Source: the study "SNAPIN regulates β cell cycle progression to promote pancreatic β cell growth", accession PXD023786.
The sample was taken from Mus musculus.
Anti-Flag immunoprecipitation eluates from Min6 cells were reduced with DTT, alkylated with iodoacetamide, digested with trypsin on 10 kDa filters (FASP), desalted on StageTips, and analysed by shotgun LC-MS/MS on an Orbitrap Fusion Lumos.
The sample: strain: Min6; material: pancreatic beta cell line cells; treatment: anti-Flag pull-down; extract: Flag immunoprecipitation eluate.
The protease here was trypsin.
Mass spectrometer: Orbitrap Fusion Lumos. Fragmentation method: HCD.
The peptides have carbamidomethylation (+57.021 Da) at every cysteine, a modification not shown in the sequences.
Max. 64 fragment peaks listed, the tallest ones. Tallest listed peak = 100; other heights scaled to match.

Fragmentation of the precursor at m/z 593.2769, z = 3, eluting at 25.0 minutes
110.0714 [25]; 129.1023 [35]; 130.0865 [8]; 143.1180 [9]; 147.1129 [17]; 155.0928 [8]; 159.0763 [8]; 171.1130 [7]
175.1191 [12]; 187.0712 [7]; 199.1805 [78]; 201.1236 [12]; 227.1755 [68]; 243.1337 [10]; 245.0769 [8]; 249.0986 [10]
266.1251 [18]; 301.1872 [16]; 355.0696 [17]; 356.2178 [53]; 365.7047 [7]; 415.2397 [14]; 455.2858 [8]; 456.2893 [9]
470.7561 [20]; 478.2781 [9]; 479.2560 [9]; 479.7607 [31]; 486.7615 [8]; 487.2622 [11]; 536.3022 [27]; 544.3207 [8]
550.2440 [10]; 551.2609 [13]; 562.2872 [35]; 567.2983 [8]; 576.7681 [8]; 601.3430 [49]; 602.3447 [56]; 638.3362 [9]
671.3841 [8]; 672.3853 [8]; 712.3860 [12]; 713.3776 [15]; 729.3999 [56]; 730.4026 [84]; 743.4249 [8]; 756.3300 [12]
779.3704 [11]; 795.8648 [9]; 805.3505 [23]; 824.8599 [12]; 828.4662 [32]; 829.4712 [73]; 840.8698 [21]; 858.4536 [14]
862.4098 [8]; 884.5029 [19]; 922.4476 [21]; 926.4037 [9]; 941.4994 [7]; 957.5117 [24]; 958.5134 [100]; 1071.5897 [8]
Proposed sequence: SKEPEDNPGWATGHPR (confidence 0.60)
Peak identities: H immonium 110.0714; y1 175.1191; y6 638.3362; y5 567.2983
Probably co-isolated: LLEVQGSRPGK, 2+, precursor 592.34. Ions: y1 147.1129; b2 227.1755; y3 301.1872; b3 356.2178; b4 455.2858; y5 544.3207; y6 601.3430; y7 729.3999; y8 828.4662; y9 957.5117